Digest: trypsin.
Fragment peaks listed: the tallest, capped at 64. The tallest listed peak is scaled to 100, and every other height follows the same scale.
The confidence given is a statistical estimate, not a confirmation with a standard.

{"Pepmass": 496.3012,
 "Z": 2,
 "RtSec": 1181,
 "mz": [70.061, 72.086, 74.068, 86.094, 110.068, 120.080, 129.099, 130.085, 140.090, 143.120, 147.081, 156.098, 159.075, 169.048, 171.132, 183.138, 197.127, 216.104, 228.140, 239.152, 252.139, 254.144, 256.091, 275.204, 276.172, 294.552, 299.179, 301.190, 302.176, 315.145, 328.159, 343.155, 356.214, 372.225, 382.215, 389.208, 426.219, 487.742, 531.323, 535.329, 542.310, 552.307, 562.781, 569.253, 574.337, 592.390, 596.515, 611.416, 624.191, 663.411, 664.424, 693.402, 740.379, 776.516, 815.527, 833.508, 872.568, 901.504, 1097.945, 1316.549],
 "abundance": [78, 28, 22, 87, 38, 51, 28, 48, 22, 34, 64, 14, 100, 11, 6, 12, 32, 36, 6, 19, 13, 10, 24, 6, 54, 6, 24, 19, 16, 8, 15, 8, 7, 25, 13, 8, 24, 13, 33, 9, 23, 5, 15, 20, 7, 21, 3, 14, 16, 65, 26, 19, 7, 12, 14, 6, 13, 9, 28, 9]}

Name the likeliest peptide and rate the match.
TGGIAGLFKK
Estimated confidence: confident, 99%

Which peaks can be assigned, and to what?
[(86.09, "L/I immonium"), (120.08, "F immonium"), (129.10, "y1-H2O"), (130.09, "y1-NH3"), (159.08, "b2"), (216.10, "b3"), (275.20, "y2"), (382.22, "b5-H2O"), (552.31, "b7-H2O"), (592.39, "y5"), (663.41, "y6"), (664.42, "y6 M+1"), (776.52, "y7"), (833.51, "y8")]

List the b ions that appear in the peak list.
b2 and b3.

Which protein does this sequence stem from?
Dihydrolipoyl dehydrogenase (551039, A0A7M7R758), residues 132 to 141.

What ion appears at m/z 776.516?
The annotation at m/z 776.516 is y7, which stands for the last 7 residues (IAGLFKK), charge 1+.

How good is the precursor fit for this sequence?
The calculated value is m/z 496.3004, and the resulting error is +1.6 ppm.